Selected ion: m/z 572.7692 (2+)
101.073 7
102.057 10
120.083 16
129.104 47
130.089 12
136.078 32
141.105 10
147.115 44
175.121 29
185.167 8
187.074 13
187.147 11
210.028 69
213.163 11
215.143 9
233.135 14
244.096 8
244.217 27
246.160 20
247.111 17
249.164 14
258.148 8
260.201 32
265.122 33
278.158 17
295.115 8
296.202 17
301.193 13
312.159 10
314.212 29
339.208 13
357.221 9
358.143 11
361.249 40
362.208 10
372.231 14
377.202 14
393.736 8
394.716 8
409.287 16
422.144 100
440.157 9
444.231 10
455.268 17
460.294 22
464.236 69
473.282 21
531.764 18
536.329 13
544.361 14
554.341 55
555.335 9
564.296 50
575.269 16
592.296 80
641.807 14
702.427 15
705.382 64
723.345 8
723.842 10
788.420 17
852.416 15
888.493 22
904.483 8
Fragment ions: 175.121 is y1 +R | 246.160 is y2 +A | 377.202 is y3 +M | 464.236 is y4 +S | 592.296 is y5 +Q | 705.382 is y6 +I | 852.416 is y7 +M(ox) | 440.157 is b3 +EYM(ox) | 575.269 is y5-17 | 788.420 is y7-64 | 422.144 is b3-18 | 102.057 is a1 | 265.122 is a2 | 101.073 is imm Q | 136.078 is imm Y
Possible sequences:
- EYM(ox)IQSMAR (0.99)
Mods: oxidation on M3
Elemental formula: C47H77N13O16S2
Calculated mass: 1143.5053 Da
Matched intensity: 36%
From protein: Queuine tRNA-ribosyltransferase (tgt, A0A1D2LQ71)
Protein positions: 159-167
Taxon: Brochothrix thermosphacta

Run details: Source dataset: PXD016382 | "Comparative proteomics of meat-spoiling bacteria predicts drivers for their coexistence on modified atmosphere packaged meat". The protein sample was treated with trypsin for digestion. These are HCD spectra acquired on Q Exactive HF-X.